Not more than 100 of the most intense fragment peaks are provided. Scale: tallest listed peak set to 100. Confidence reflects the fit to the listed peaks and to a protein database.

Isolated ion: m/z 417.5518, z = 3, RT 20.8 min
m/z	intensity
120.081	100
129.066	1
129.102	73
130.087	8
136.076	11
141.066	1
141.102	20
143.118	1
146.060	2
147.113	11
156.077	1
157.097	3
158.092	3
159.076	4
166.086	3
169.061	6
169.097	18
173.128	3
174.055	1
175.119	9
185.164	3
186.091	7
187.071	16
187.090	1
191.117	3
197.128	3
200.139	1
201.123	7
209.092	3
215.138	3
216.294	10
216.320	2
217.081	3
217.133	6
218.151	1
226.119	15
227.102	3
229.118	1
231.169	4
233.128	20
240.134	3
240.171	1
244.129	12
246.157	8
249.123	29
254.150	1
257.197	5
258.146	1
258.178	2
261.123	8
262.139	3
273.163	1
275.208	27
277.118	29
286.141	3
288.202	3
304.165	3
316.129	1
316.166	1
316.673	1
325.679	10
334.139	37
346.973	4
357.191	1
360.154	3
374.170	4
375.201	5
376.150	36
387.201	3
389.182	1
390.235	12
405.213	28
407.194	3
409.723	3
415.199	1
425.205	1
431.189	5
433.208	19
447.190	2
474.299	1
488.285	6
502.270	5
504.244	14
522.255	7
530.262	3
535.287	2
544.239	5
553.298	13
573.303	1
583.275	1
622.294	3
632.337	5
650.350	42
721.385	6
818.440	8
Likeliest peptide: FEGVPAPYDKK
Confidence: almost certain, 99%
Alternative assignments: nothing close
PTMs: none
Theoretical neutral mass: 1249.6343 Da
Bonds covered: 9 of 10
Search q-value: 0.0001
From protein: 60S ribosomal protein (AA0117_g7204, A0A177DWA3)
Residues whose order the peaks leave open: F1-E2
Fragment ions: [(147.113, "y1"), (275.208, "y2"), (390.235, "y3"), (553.298, "y4"), (650.350, "y5"), (325.679, "y5++"), (721.385, "y6"), (818.440, "y7"), (409.723, "y7++"), (277.118, "b2"), (334.139, "b3"), (433.208, "b4"), (530.262, "b5"), (129.102, "y1-H2O"), (130.087, "y1-NH3"), (257.197, "y2-H2O"), (258.178, "y2-NH3"), (535.287, "y4-H2O"), (632.337, "y5-H2O"), (316.673, "y5-H2O++"), (316.129, "b3-H2O"), (415.199, "b4-H2O"), (249.123, "a2"), (405.213, "a4"), (141.102, "int(PA-CO)"), (157.097, "int(GV)"), (159.076, "int(EG-CO)"), (169.061, "int(EG-H2O)"), (169.097, "int(PA)"), (187.071, "int(EG)"), (197.128, "int(VP)"), (233.128, "int(PY-CO)"), (244.129, "int(DK)"), (254.150, "int(GVP)"), (261.123, "int(PY)"), (286.141, "int(EGV)"), (376.150, "int(PYD)"), (407.194, "int(YDK)"), (447.190, "int(APYD)"), (504.244, "int(PYDK)"), (544.239, "int(PAPYD)"), (120.081, "imm. F"), (136.076, "imm. Y")]

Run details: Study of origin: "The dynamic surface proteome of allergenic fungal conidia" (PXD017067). Recorded for this sample: organism: Alternaria alternata; material: resting conidia. Enzymatic digestion was performed using trypsin. The mass spectrometer used for acquisition was Q Exactive.